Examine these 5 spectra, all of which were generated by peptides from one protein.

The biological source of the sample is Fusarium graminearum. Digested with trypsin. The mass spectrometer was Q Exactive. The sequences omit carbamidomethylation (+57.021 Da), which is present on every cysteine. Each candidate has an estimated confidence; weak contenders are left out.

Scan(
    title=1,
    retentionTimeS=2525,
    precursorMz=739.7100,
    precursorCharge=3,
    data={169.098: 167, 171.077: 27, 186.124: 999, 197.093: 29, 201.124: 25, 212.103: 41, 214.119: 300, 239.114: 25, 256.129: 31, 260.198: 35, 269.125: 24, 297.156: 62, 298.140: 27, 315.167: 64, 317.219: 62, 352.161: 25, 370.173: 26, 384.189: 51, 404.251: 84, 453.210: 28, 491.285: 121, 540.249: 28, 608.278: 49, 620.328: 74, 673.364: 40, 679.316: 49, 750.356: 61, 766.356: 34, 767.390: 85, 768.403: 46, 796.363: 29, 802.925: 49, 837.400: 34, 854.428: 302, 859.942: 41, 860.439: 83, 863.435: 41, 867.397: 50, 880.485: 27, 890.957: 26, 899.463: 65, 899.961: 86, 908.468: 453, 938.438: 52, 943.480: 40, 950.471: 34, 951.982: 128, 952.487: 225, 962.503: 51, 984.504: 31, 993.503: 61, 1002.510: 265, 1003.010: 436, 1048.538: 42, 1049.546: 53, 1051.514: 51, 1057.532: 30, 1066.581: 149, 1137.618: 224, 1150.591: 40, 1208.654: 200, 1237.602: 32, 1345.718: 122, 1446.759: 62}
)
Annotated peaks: 260.198 = y2, 317.219 = y3, 404.251 = y4, 491.285 = y5, 620.328 = y6, 767.390 = y7, 854.428 = y8, 1066.581 = y10, 1137.618 = y11, 1208.654 = y12, 1345.718 = y13, 673.364 = y13^2+, 1446.759 = y14, 802.925 = y16^2+, 859.942 = y17^2+, 908.468 = y18^2+, 951.982 = y19^2+, 1002.510 = y20^2+, 214.119 = b2, 315.167 = b3, 837.400 = y8-NH3, 1049.546 = y10-NH3, 899.463 = y18-H2O^2+, 899.961 = y18-NH3^2+, 943.480 = y19-NH3^2+, 993.503 = y20-H2O^2+, 197.093 = b2-NH3, 297.156 = b3-H2O, 298.140 = b3-NH3, 384.189 = b4-H2O, 186.124 = a2, 201.124 = int(VT), 212.103 = int(PN), 239.114 = int(TH), 269.125 = int(PNG), 370.173 = int(PNGT), 608.278 = int(PNGTTH), 860.439 = y17^2+ 13C, 952.487 = y19^2+ 13C, 1003.010 = y20^2+ 13C
Proposed sequence: NVTSPNGTTHAALVSFESSGLK (near certain)

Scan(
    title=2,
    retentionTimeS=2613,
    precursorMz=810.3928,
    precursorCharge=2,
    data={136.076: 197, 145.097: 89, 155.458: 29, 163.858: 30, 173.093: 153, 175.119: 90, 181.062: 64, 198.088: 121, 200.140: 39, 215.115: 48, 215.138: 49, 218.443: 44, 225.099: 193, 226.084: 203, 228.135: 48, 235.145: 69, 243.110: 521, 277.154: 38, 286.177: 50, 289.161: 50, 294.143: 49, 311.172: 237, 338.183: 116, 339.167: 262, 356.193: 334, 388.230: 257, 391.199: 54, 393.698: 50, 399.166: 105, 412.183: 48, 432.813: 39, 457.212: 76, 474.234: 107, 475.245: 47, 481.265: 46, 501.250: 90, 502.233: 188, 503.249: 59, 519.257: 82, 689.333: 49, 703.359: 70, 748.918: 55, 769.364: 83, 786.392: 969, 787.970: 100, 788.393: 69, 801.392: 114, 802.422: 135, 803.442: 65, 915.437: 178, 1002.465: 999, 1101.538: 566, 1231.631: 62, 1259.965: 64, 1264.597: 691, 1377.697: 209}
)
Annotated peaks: 175.119 = y1, 289.161 = y2, 388.230 = y3, 689.333 = y5, 786.392 = y6, 393.698 = y6^2+, 915.437 = y7, 1002.465 = y8, 1101.538 = y9, 1264.597 = y10, 1377.697 = y11, 243.110 = b2, 356.193 = b3, 519.257 = b4, 769.364 = y6-NH3, 225.099 = b2-H2O, 226.084 = b2-NH3, 338.183 = b3-H2O, 339.167 = b3-NH3, 501.250 = b4-H2O, 502.233 = b4-NH3, 215.115 = a2, 801.392 = prec-H2O^2+, 200.140 = int(NI-CO), 228.135 = int(NI), 277.154 = int(IY), 391.199 = int(NIY), 399.166 = int(PWD), 136.076 = imm(Y)
Proposed sequence: QNIYVSEPWDVNR (near certain)

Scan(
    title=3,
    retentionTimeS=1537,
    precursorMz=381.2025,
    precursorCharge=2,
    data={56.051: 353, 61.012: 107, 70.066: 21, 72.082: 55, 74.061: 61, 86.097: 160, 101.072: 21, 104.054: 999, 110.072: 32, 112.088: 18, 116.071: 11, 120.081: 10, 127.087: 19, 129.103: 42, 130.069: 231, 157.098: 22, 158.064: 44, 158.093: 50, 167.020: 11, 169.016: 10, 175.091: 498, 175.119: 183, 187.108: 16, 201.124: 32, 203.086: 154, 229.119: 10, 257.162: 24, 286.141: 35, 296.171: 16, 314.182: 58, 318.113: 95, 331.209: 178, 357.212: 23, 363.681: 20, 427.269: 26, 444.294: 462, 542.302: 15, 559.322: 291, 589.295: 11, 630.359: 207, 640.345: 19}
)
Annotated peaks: 175.119 = y1, 331.209 = y3, 444.294 = y4, 559.322 = y5, 630.359 = y6, 203.086 = b2, 318.113 = b3, 158.093 = y1-NH3, 257.162 = y2-NH3, 314.182 = y3-NH3, 427.269 = y4-NH3, 175.091 = a2, 129.103 = int(GV-CO), 157.098 = int(GV), 201.124 = int(DL-CO), 229.119 = int(DL), 286.141 = int(DLG), 72.082 = imm(V), 86.097 = imm(L/I), 104.054 = imm(M), 112.088 = imm(R-NH3)
Proposed sequence: MADLGVR (near certain)

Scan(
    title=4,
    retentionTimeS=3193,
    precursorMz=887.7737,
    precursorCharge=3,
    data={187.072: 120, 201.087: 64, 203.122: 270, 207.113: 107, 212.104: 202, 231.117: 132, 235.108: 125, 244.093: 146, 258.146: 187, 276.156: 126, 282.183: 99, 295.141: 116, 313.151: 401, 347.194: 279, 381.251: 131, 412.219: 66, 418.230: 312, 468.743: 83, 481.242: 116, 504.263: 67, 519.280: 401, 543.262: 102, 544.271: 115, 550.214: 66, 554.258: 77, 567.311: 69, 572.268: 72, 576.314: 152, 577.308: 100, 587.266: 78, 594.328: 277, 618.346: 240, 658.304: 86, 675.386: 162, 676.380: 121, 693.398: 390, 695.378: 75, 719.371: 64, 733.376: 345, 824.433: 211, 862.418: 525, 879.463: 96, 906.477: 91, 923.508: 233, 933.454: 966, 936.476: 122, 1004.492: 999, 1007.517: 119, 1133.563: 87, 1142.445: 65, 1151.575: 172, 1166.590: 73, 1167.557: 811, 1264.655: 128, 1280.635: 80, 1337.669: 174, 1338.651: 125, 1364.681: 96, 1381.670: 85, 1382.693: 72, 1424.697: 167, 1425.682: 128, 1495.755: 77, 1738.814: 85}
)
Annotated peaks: 276.156 = y2, 347.194 = y3, 418.230 = y4, 519.280 = y5, 618.346 = y6, 733.376 = y7, 862.418 = y8, 933.454 = y9, 1004.492 = y10, 1167.557 = y11, 1280.635 = y12, 1337.669 = y13, 1424.697 = y14, 1738.814 = y18, 231.117 = b2, 543.262 = b5, 824.433 = b8, 923.508 = b9, 1166.590 = b12, 1381.670 = b15, 258.146 = y2-H2O, 906.477 = b9-NH3, 203.122 = a2, 187.072 = int(GE), 201.087 = int(AE), 207.113 = int(YA-CO), 212.104 = int(PN), 235.108 = int(YA), 244.093 = int(GEG), 282.183 = int(PAL), 295.141 = int(PNT-H2O), 313.151 = int(PNT), 381.251 = int(PALV), 481.242 = int(PNTPA), 567.311 = int(PALVGE), 594.328 = int(PNTPAL)
Proposed sequence: VMPNTPALVGEGASGLYAAEDVTAAEK (near certain)

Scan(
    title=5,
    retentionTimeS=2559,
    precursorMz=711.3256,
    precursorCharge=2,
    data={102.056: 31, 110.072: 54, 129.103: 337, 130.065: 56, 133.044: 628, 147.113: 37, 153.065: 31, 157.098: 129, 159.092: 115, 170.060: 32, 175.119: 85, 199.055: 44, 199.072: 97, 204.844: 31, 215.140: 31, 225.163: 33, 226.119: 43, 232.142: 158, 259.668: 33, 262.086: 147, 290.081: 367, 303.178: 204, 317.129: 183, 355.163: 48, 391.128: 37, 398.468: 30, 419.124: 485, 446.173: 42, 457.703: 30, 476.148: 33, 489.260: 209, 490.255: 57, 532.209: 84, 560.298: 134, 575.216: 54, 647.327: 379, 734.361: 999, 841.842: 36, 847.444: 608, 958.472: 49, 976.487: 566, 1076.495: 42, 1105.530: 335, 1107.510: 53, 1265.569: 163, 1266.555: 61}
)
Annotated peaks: 175.119 = y1, 232.142 = y2, 303.178 = y3, 489.260 = y4, 560.298 = y5, 647.327 = y6, 734.361 = y7, 847.444 = y8, 976.487 = y9, 1105.530 = y10, 1265.569 = y11, 157.098 = b2, 317.129 = b3, 446.173 = b4, 575.216 = b5, 958.472 = y9-H2O, 129.103 = a2, 262.086 = int(CE-CO), 290.081 = int(CE), 419.124 = int(CEE), 532.209 = int(CEEL), 102.056 = imm(E), 133.044 = imm(C(cam)), 159.092 = imm(W)
Proposed sequence: GVCEELSSAWAGR (near certain)

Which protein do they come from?
Pyrroline-5-carboxylate reductase (FUG_LOCUS402546, A0A2H3GAS8, Gibberella zeae).

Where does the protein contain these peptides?
QNIYVSEPWDVNR (34-46), MADLGVR (49-55), GVCEELSSAWAGR (81-93), VMPNTPALVGEGASGLYAAEDVTAAEK (128-154), NVTSPNGTTHAALVSFESSGLK (240-261).

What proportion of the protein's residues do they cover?
82 of 281 residues, which is 29%.